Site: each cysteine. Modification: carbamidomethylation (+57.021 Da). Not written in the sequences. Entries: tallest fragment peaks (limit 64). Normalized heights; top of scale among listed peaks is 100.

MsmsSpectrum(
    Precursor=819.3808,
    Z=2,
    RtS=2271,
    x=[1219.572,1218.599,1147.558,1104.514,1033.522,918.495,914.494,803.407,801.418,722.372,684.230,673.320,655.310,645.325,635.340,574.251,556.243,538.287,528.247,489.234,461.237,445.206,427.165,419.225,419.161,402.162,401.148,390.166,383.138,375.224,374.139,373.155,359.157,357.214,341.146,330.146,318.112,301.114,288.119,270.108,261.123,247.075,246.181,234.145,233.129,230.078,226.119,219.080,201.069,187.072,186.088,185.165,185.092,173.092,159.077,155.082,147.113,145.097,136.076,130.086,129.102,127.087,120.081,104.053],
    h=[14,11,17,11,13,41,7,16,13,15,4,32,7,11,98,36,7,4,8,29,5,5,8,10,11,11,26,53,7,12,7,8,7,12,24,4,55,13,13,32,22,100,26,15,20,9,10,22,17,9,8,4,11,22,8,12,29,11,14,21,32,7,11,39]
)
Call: MDATANDVPSPYEVK as its M+1 isotope
Est. probability: 90%
Elemental formula: C70H109N17O26S
Calculated mass: 1635.7450 Da
Intensity explained: 81%
Precursor neutral mass: 1636.747 Da (M+1 peak)
Residues the ladder does not order: M1-D2, V8-P9
Ions assigned:
y1: 147.113
y2: 246.181
y3: 375.224
y4: 538.287
y5: 635.340
y6: 722.372
y8: 918.495
y9: 1033.522
y10: 1147.558
y11: 1218.599
b2: 247.075
b3: 318.112
b4: 419.161
y1-18: 129.102
y1-17: 130.086
y3-18: 357.214
y7-18: 801.418
b4-18: 401.148
a2: 219.080
internal AT-28: 145.097
internal AT-18: 155.082
internal DA-28: 159.077
internal AT: 173.092
internal PS: 185.092
internal AN: 186.088
internal DA: 187.072
internal ND: 230.078
internal PY-28: 233.129
internal PY: 261.123
internal DAT-18: 270.108
internal DAT: 288.119
internal AND: 301.114
internal DATA: 359.157
internal PYE: 390.166
internal TAND: 402.162
internal PSPY: 445.206
internal PYEV: 489.234
internal PSPYE: 574.251
internal PSPYEV: 673.320
M immonium: 104.053
Y immonium: 136.076

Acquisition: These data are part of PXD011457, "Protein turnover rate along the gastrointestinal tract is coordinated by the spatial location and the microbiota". The material is from Mus musculus. The sample: treatment: germ-free. The sample was digested using trypsin. Fragmentation was done with HCD.